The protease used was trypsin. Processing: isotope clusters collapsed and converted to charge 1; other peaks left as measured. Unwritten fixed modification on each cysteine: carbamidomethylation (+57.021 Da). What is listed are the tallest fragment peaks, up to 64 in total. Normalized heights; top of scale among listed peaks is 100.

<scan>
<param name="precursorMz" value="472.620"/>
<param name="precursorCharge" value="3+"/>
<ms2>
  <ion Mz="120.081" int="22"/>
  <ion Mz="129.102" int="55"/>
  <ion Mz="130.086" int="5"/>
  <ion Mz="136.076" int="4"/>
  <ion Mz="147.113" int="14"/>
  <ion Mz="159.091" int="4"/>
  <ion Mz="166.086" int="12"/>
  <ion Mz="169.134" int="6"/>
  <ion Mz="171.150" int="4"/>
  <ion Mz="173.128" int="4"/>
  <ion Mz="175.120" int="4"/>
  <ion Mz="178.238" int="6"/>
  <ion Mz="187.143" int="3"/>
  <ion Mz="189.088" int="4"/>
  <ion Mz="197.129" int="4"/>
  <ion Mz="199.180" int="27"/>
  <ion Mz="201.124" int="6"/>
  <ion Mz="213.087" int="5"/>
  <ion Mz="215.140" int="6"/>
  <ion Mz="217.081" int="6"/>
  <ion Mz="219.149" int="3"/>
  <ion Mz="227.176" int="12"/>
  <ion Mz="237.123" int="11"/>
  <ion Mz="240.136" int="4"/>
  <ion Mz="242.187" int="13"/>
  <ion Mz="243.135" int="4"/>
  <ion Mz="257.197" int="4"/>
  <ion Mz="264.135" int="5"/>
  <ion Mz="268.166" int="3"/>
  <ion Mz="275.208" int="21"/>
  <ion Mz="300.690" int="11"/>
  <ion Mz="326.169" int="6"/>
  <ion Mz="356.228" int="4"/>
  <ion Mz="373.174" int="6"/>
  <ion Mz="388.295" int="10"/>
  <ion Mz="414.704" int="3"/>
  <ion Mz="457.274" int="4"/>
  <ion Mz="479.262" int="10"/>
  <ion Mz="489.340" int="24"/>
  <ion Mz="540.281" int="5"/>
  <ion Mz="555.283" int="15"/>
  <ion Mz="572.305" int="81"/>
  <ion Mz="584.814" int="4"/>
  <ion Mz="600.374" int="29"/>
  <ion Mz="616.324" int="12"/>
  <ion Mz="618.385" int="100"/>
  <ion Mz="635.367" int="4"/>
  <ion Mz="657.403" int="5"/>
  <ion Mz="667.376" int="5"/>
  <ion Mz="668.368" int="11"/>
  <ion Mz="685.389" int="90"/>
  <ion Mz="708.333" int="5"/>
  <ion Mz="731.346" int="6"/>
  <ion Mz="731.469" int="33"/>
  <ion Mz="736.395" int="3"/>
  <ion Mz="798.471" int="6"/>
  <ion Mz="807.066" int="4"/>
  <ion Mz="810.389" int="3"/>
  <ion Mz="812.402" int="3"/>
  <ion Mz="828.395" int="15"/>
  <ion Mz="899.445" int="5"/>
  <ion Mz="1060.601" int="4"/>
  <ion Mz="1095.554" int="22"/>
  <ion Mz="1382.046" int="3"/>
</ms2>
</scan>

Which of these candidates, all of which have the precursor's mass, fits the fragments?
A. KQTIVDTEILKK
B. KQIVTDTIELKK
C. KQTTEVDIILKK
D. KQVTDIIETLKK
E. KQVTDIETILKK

KQVTDIIETLKK, candidate D. Match counts for b and y ions: 6 for A, 6 for B, 4 for C, 12 for D and 9 for E.

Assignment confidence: very strong
What each peak is: 618.385 y5 | 685.389 b6 | 572.305 b5 | 129.102 y1-H2O | 731.469 y6 | 600.374 y5-H2O | 199.180 internal II-CO | 489.340 y4 | 120.081 b2-H2O++ | 275.208 y2 | 555.283 b5-NH3 | 147.113 y1 | 242.187 internal LK | 227.176 internal II | 300.690 y5-H2O++ | 668.368 b6-NH3 | 388.295 y3 | 798.471 b7 | 215.140 internal TL | 217.081 internal TD | 201.124 internal VT | 130.086 y1-NH3 | 667.376 b6-H2O | 257.197 y2-H2O | 189.088 internal TD-CO | 243.135 internal IE | 240.136 b2-NH3 | 635.367 b11++ | 356.228 b3 | 457.274 b4 | 173.128 internal VT-CO | 197.129 internal TL-H2O | 187.143 internal TL-CO